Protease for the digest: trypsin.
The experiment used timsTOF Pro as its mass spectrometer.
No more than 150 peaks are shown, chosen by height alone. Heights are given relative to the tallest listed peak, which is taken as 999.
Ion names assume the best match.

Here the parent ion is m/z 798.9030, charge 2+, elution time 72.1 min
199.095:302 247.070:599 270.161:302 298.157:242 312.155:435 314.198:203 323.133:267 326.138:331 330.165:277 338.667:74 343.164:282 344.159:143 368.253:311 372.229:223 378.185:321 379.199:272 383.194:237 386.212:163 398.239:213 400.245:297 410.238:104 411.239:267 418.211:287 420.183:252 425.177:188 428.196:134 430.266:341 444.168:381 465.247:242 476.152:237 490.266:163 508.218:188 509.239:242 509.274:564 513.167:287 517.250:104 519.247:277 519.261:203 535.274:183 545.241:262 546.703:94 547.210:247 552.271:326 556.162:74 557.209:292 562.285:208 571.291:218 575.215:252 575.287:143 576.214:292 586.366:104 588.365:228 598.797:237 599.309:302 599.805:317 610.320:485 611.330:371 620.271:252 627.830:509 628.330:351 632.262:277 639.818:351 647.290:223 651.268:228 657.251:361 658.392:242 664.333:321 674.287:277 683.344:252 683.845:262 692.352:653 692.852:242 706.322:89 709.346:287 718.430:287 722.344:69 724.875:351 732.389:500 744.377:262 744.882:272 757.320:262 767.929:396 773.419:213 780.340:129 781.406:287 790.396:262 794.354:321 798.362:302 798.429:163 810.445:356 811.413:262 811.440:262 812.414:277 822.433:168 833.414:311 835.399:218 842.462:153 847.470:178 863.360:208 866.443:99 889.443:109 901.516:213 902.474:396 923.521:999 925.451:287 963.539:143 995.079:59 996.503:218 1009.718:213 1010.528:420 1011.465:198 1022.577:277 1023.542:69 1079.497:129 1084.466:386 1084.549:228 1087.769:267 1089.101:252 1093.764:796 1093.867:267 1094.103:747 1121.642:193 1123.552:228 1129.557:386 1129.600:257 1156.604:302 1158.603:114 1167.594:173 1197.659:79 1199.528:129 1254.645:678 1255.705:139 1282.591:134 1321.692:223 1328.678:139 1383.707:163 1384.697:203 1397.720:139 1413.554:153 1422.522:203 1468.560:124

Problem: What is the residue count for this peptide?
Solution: The peptide is 14 residues long.

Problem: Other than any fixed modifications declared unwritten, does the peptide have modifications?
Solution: None to report.

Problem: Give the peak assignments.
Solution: 247.070 b2, 476.152 b4, 509.274 y4, 557.209 b5-H2O, 575.215 b5, 610.320 y5, 657.251 b6-NH3, 674.287 b6, 692.352 y6-NH3, 724.875 y13-NH3^2, 790.396 precursor-NH3^2, 810.445 y7, 923.521 y8, 1022.577 y9, 1121.642 y10

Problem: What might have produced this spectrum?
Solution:
  MDNDVVITVTNFTK (confidence 99%)

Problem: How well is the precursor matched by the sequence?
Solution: The calculated value is m/z 798.9005, and the resulting error is +3.1 ppm.

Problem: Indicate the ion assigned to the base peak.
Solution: m/z 923.521 = y8; the last 8 residues (ITVTNFTK), charge 1+.